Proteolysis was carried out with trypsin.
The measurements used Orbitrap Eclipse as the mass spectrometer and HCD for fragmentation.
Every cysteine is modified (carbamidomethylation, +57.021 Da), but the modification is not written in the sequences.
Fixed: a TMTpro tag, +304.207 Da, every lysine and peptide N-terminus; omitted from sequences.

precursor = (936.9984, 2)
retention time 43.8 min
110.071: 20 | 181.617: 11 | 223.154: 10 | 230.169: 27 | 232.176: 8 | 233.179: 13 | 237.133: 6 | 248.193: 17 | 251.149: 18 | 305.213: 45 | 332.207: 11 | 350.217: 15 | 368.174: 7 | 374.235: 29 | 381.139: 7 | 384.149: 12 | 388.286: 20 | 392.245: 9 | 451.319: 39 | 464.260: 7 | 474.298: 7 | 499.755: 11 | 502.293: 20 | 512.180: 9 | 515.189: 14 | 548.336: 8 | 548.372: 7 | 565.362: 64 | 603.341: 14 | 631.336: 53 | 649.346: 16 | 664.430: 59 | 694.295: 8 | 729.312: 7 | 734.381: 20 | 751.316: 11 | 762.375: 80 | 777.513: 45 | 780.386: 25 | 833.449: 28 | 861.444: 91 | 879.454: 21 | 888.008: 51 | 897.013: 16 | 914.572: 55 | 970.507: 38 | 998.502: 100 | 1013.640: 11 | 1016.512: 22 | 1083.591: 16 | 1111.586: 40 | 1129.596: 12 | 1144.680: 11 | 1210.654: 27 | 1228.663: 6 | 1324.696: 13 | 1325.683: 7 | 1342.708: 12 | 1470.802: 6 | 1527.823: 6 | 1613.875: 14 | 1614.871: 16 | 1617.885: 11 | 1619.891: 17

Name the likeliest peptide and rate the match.
S(ph)QEMVHLVNK
Confidence: 99%
Other candidates: none

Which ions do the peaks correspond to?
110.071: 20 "imm(H)" | 181.617: 11 "unassigned" | 223.154: 10 "internal-HL-CO" | 230.169: 27 "unassigned" | 232.176: 8 "unassigned" | 233.179: 13 "unassigned" | 237.133: 6 "internal-VH" | 248.193: 17 "unassigned" | 251.149: 18 "internal-HL" | 305.213: 45 "tag ion" | 332.207: 11 "unassigned" | 350.217: 15 "internal-VHL" | 368.174: 7 "internal-MVH" | 374.235: 29 "unassigned" | 381.139: 7 "unassigned" | 384.149: 12 "unassigned" | 388.286: 20 "unassigned" | 392.245: 9 "unassigned" | 451.319: 39 "y1" | 464.260: 7 "internal-HLVN" | 474.298: 7 "unassigned" | 499.755: 11 "b6-H3PO4++" | 502.293: 20 "b2-H3PO4" | 512.180: 9 "unassigned" | 515.189: 14 "unassigned" | 548.336: 8 "y2-NH3" | 548.372: 7 "unassigned" | 565.362: 64 "y2" | 603.341: 14 "unassigned" | 631.336: 53 "b3-H3PO4" | 649.346: 16 "unassigned" | 664.430: 59 "y3" | 694.295: 8 "unassigned" | 729.312: 7 "b3" | 734.381: 20 "unassigned" | 751.316: 11 "unassigned" | 762.375: 80 "b4-H3PO4" | 777.513: 45 "y4" | 780.386: 25 "unassigned" | 833.449: 28 "unassigned" | 861.444: 91 "b5-H3PO4" | 879.454: 21 "unassigned" | 888.008: 51 "precursor-H3PO4++" | 897.013: 16 "unassigned" | 914.572: 55 "y5" | 970.507: 38 "unassigned" | 998.502: 100 "b6-H3PO4" | 1013.640: 11 "y6" | 1016.512: 22 "unassigned" | 1083.591: 16 "unassigned" | 1111.586: 40 "b7-H3PO4" | 1129.596: 12 "unassigned" | 1144.680: 11 "y7" | 1210.654: 27 "b8-H3PO4" | 1228.663: 6 "unassigned" | 1324.696: 13 "b9-H3PO4" | 1325.683: 7 "unassigned" | 1342.708: 12 "unassigned" | 1470.802: 6 "unassigned" | 1527.823: 6 "unassigned" | 1613.875: 14 "unassigned" | 1614.871: 16 "unassigned" | 1617.885: 11 "unassigned" | 1619.891: 17 "unassigned"

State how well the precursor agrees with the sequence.
Expected m/z 936.9986; deviation -0.2 ppm.